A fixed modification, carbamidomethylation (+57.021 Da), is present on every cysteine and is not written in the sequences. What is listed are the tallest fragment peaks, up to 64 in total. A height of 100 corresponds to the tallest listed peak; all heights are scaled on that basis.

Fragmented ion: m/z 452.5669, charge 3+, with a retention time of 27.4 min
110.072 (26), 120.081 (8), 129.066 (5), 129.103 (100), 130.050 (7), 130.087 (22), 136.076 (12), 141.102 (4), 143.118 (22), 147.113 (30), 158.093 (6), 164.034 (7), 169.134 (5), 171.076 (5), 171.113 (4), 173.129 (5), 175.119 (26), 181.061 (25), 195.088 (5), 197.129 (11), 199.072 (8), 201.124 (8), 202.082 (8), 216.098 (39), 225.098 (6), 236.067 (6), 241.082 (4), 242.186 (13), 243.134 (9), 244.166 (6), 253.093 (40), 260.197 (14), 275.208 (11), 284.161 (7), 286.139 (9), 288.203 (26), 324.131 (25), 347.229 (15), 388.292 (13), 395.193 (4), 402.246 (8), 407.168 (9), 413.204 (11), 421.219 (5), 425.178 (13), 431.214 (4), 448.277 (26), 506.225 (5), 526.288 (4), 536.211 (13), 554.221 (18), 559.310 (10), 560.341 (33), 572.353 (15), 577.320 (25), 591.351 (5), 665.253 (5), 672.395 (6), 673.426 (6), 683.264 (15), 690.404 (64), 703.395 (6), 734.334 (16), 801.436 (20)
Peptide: DHATEELGDLKK (secure, 99%)
PTMs: none; Calculated monoisotopic mass: 1354.6729 Da; Precursor mass error: +4.4 ppm; Matched intensity: 42%; Source protein: Golgb1 protein (Golgb1, B2RWW2); Observed mass: 1354.679 Da
Peaks accounted for:
110.07	Imm-H
129.10	y1-H2O
130.09	y1-NH3
147.11	y1
225.10	a2
253.09	b2
275.21	y2
286.14	LGD internal
324.13	b3
388.29	y3
407.17	b4-H2O
425.18	b4
536.21	b5-H2O
554.22	b5
560.34	y5
665.25	b6-H2O
673.43	y6
683.26	b6

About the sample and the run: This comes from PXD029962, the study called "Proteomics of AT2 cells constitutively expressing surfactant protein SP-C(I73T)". Sampled organism(s): Mus musculus. The sample: strain: C57BL/6J; material: isolated lung alveolar type 2 cells; genotype: Sftpc I73T knock-in (I73T/CreERT). Digestion was done with trypsin. The spectra come from Q Exactive HF, and fragmentation was by HCD.